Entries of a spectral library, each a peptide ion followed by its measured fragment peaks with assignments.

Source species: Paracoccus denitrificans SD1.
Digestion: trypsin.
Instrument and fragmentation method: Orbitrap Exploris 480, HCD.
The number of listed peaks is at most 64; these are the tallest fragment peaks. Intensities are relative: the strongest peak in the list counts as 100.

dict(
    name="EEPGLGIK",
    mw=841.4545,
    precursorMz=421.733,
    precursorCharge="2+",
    peakList={60.056: 5, 70.066: (53, "Imm-P"), 72.082: 12, 74.061: 15, 84.045: (32, "Imm-E-H2O"), 84.081: (8, "Imm-K-NH3"), 86.097: (81, "Imm-L/I"), 101.072: 7, 102.055: (17, "a1+"), 104.053: 6, 110.072: 15, 120.081: 16, 129.066: 5, 129.102: (16, "y1-H2O+"), 130.050: 4, 130.086: (8, "y1-NH3+"), 136.076: 4, 141.102: 3, 143.118: 4, 147.113: (21, "y1+"), 155.082: (6, "internal PG"), 157.134: 14, 159.092: 7, 167.082: 8, 169.133: 7, 170.060: 7, 175.119: 12, 185.128: 23, 185.164: 7, 195.076: 20, 201.123: 28, 213.087: 27, 213.160: 4, 217.137: 6, 231.097: (40, "a2+"), 240.171: 5, 241.082: (27, "b2-H2O+"), 259.092: (11, "b2+"), 272.171: 45, 292.692: (100, "y6++"), 298.211: 6, 317.218: (16, "y3+"), 322.179: 5, 325.187: (15, "internal PGLG"), 346.185: 6, 410.275: 10, 429.757: 4, 430.305: (5, "y4+"), 438.271: (11, "internal PGLGI"), 447.231: 23, 456.282: 4, 472.300: 12, 486.300: 10, 487.324: (16, "y5+"), 494.811: 4, 536.331: 4, 546.300: 15, 550.328: 9, 566.365: 3, 584.377: (61, "y6+"), 597.307: 4, 643.352: 8, 659.385: 17, 730.418: 8}
)
Probability: 0.99

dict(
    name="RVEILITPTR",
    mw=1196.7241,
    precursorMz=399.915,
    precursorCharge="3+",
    peakList={84.045: (2, "Imm-E-H2O"), 84.081: 2, 86.097: (100, "Imm-L/I"), 97.363: 1, 112.087: (2, "Imm-R-NH3"), 120.081: 1, 129.102: 2, 136.076: 2, 157.109: (1, "y1-H2O+"), 158.092: (2, "y1-NH3+"), 171.113: (2, "internal TP-CO"), 175.119: (11, "y1+"), 183.148: 1, 187.113: (11, "y3++"), 187.143: (3, "internal IT-CO"), 199.107: (2, "internal TP"), 199.181: 2, 207.113: 1, 215.139: (4, "internal IT"), 237.637: (5, "y4++"), 244.166: 2, 256.177: (1, "b2+"), 259.140: (2, "y2-NH3+"), 276.167: (4, "y2+"), 285.174: (2, "y5-H2O++"), 311.182: 2, 356.191: (5, "y3-NH3+"), 373.219: (45, "y3+"), 385.219: (23, "b3+"), 393.912: (2, "parent-H2O+++"), 413.214: 1, 413.262: (1, "b7++"), 430.240: 9, 457.241: (1, "y4-NH3+"), 470.309: (7, "a4+"), 474.267: (38, "y4+"), 497.318: 2, 498.303: (45, "b4+"), 543.324: 2, 569.343: (5, "y5-H2O+"), 570.337: 1, 583.392: (12, "a5+"), 587.351: (22, "y5+"), 611.387: (49, "b5+"), 682.422: (1, "y6-H2O+"), 696.475: (6, "a6+"), 700.438: (3, "y6+"), 724.471: (12, "b6+")}
)
Probability: 0.99

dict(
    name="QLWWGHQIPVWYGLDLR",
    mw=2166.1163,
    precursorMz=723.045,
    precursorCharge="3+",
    peakList={159.092: (67, "Imm-W"), 169.134: (28, "internal PV-CO"), 175.119: (13, "y1+"), 195.088: (5, "internal GH"), 196.144: 7, 197.129: (26, "internal PV"), 214.155: (35, "a2+"), 224.139: (6, "b2-H2O+"), 242.150: (16, "b2+"), 258.109: 5, 266.124: (5, "internal HQ"), 288.203: (72, "y2+"), 322.154: 5, 323.145: (10, "internal GHQ"), 383.207: (8, "internal PVW"), 395.692: (5, "b6-H2O++"), 403.230: (5, "y3+"), 404.206: 6, 408.234: 5, 411.202: (6, "b3-NH3+"), 428.229: (5, "b3+"), 436.229: (5, "internal GHQI"), 445.725: 8, 453.228: (6, "y7-NH3++"), 459.722: (44, "b7-H2O++"), 468.726: (7, "b7++"), 502.267: (6, "y8-H2O++"), 502.761: (10, "y8-NH3++"), 503.297: 8, 509.227: (8, "internal WGHQ"), 511.275: (5, "y8++"), 516.254: 10, 516.763: 8, 559.803: (10, "y9++"), 573.336: (53, "y5+"), 616.378: 9, 622.308: 8, 632.351: 5, 695.301: 9, 729.460: 6, 736.399: (63, "y6+"), 763.372: 5, 790.378: (10, "b6-H2O+"), 791.365: (8, "b6-NH3+"), 808.391: (23, "b6+"), 910.954: 12, 911.452: 14, 918.434: (10, "b7-H2O+"), 919.425: (28, "b7-NH3+"), 922.478: (80, "y7+"), 936.449: (12, "b7+"), 963.495: (8, "y15++"), 963.984: 8, 1004.519: (7, "y8-NH3+"), 1015.504: 6, 1021.553: (21, "y8+"), 1031.532: 11, 1032.505: (35, "b8-NH3+"), 1049.534: (16, "b8+"), 1118.600: (100, "y9+"), 1120.591: 7, 1228.629: (15, "b10-NH3+"), 1231.694: (9, "y10+"), 1245.656: (9, "b10+")}
)
Probability: 0.99

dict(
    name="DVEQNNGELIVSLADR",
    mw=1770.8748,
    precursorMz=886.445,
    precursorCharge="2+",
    peakList={129.066: 6, 136.075: 3, 147.076: 3, 175.119: (33, "y1+"), 185.165: 5, 187.072: (9, "internal GE"), 187.108: (55, "a2+"), 215.102: (36, "b2+"), 228.134: 7, 240.098: (24, "internal EQ-H2O"), 243.108: (8, "internal QN"), 258.108: (18, "internal EQ"), 277.154: 3, 290.145: (17, "y2+"), 316.114: 5, 344.145: (20, "b3+"), 354.140: 3, 361.183: (38, "y3+"), 398.131: 3, 472.204: (6, "b4+"), 474.266: (20, "y4+"), 518.309: 6, 526.191: 8, 561.299: (100, "y5+"), 569.219: (3, "b5-NH3+"), 586.247: (7, "b5+"), 637.219: 5, 641.852: 13, 660.367: (92, "y6+"), 683.260: (6, "b6-NH3+"), 700.288: (3, "b6+"), 705.866: (12, "y13-H2O++"), 773.452: (52, "y7+"), 829.445: 3, 857.434: 7, 868.471: 8, 869.320: (7, "b8-NH3+"), 869.457: 5, 878.408: 3, 888.535: 3, 918.458: 5, 989.494: 9, 999.429: (3, "b9+"), 1013.519: 3, 1015.575: (16, "y9+"), 1072.599: (46, "y10+"), 1086.545: 3, 1095.482: 3, 1120.548: 5, 1121.538: 3, 1157.590: 15, 1169.618: (5, "y11-NH3+"), 1185.631: 6, 1186.642: (38, "y11+"), 1222.599: 3, 1270.655: 3, 1282.692: 7, 1283.679: 10, 1284.655: 6, 1300.685: (45, "y12+"), 1309.609: 6, 1411.730: 9, 1412.709: 5, 1428.745: (11, "y13+")}
)
Probability: 0.99

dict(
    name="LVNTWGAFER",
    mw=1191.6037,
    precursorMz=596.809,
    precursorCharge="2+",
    peakList={84.045: (6, "Imm-E-H2O"), 84.081: 9, 85.041: 2, 86.097: (82, "Imm-L/I"), 87.056: (8, "Imm-N"), 88.040: 2, 97.362: 5, 97.368: 2, 102.055: (9, "Imm-E"), 108.941: 4, 110.072: 4, 120.081: (7, "Imm-F"), 129.102: 17, 130.065: 6, 136.076: 5, 147.113: 5, 158.093: (2, "y1-NH3+"), 159.092: (18, "Imm-W"), 171.076: 5, 171.113: 2, 175.119: (22, "y1+"), 185.165: (100, "a2+"), 188.103: (12, "internal NT-CO"), 197.129: 2, 198.088: (5, "internal NT-H2O"), 212.104: 4, 213.160: (39, "b2+"), 214.119: (6, "internal VN"), 215.140: 5, 216.098: (13, "internal NT"), 218.151: 2, 230.151: 4, 243.135: 2, 244.166: 7, 300.119: 2, 321.677: 2, 327.202: (10, "b3+"), 383.230: 2, 384.168: 2, 410.240: (5, "b4-H2O+"), 428.254: (4, "b4+"), 434.207: (2, "y3-NH3+"), 451.231: (6, "y3+"), 459.217: 5, 481.728: (8, "y8-H2O++"), 482.220: (10, "y8-NH3++"), 522.266: (9, "y4+"), 551.306: 2, 562.260: (2, "y5-NH3+"), 579.289: (62, "y5+"), 642.344: 7, 648.345: 5, 765.228: 2, 765.367: (52, "y6+"), 791.434: 2, 805.359: 6, 866.416: (25, "y7+"), 876.409: 2, 918.437: 2, 962.451: (8, "y8-H2O+"), 963.436: (11, "y8-NH3+"), 980.458: (83, "y8+"), 1033.481: 2, 1079.530: (8, "y9+")}
)
Probability: 0.99

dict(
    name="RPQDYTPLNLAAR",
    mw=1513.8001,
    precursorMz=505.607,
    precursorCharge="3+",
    peakList={136.076: (41, "Imm-Y"), 143.118: 5, 158.092: (4, "y1-NH3+"), 171.113: 4, 173.129: 4, 175.119: (24, "y1+"), 183.149: (27, "internal PL-CO"), 185.165: 21, 200.139: (5, "internal LN-CO"), 201.124: 5, 211.144: (10, "internal PL"), 213.160: 13, 217.082: 5, 228.134: (5, "internal LN"), 246.155: (6, "y2+"), 249.127: (4, "b4++"), 254.161: (9, "b2+"), 300.167: (4, "y3-NH3+"), 316.661: 10, 317.193: (31, "y3+"), 325.186: (11, "internal PLN"), 358.180: 7, 358.674: 4, 369.218: (7, "y7-NH3++"), 372.176: (11, "b6-H2O++"), 377.732: (29, "y7++"), 381.182: (21, "b6++"), 382.217: (4, "b3+"), 393.744: 4, 406.705: 9, 407.696: 4, 420.702: (6, "b7-H2O++"), 429.709: (3, "b7++"), 430.276: (23, "y4+"), 480.219: (4, "b4-NH3+"), 497.246: (53, "b4+"), 500.268: 8, 527.294: (10, "y5-NH3+"), 544.320: (100, "y5+"), 555.290: 5, 594.277: 5, 599.309: 10, 630.355: 4, 640.272: 6, 640.377: (4, "y6-NH3+"), 657.404: (30, "y6+"), 660.310: (40, "b5+"), 668.372: 6, 670.344: 4, 673.400: 10, 716.335: 5, 717.330: 22, 733.363: (20, "a6+"), 737.424: (9, "y7-NH3+"), 743.347: (31, "b6-H2O+"), 754.457: (77, "y7+"), 761.357: (73, "b6+"), 771.394: 7, 786.482: 11, 840.388: 7, 900.439: 5, 943.498: (4, "a8+"), 971.487: (12, "b8+"), 1085.525: 6}
)
Probability: 0.99